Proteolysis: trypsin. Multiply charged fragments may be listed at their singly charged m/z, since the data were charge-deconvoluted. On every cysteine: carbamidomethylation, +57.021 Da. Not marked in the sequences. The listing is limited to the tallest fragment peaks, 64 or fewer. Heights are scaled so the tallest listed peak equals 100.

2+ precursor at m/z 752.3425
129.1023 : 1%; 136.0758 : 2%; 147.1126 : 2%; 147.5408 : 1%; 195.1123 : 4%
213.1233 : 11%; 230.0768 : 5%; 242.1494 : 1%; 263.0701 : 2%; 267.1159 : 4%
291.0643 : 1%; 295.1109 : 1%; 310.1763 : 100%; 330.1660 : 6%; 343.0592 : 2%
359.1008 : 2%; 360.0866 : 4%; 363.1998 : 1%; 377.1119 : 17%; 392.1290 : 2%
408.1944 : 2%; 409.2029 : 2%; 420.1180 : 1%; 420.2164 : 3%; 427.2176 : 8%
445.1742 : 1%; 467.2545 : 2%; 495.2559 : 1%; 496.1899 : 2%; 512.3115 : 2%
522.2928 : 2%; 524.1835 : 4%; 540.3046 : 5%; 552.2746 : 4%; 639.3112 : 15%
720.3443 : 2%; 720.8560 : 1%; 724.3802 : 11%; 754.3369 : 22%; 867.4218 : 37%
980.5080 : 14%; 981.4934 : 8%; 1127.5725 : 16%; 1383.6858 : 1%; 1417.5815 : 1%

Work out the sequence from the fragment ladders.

A neutral mass of 1502.670 Da follows from the precursor at m/z 752.3425 with charge 2+.

y ladder as read from the C-terminus, with water plus a proton (19.018) as the base:
y1 147.1126: +128.0948 = K
y2 310.1763: +163.0637 = Y
y4 495.2559: +185.0796 = maybe A + N, or G + Q; order not shown
y5 552.2746: +57.0187 = G
y6 639.3112: +87.0366 = S
y7 754.3369: +115.0257 = D
y8 867.4218: +113.0849 = L/I
y9 980.5080: +113.0862 = L/I
y10 1127.5725: +147.0645 = F
From the last y ion up to MH+: 376.11 = a gap of unknown composition

b series, reading in from the N-terminus, initial value a proton (1.007):
b2 230.0768: +229.0695 = maybe D + N; order not shown
b3 377.1119: +147.0351 = M(+15.99)
b4 524.1835: +147.0716 = F

The steps fix [229.0695]M[Oxidation]FLLDSG[185.0796]YK, where a mass stands for residues that they leave open. Any L could be I.

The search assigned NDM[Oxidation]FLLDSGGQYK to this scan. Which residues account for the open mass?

- ND: calculated 229.070, observed 229.0695
- GQ: calculated 185.080, observed 185.0796
Its calculated mass is 1502.671 Da, and the precursor gives 1502.670.

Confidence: 0.99
Peaks accounted for: {"y2": 310.1763, "y8": 867.4218, "y7": 754.3369, "b3": 377.1119, "y10": 1127.5725, "y6": 639.3112, "y9": 980.5080, "b2": 230.0768, "b3-17": 360.0866, "y5": 552.2746, "int(M[Oxidation]F-28)": 267.1159, "b4": 524.1835, "precursor-64^2": 720.3443, "imm(Y)": 136.0758, "b3-18": 359.1008, "y1": 147.1126, "a4": 496.1899, "int(DM[Oxidation])": 263.0701, "int(M[Oxidation]FL)": 408.1944, "int(M[Oxidation]F)": 295.1109, "y1-18": 129.1023, "y4": 495.2559}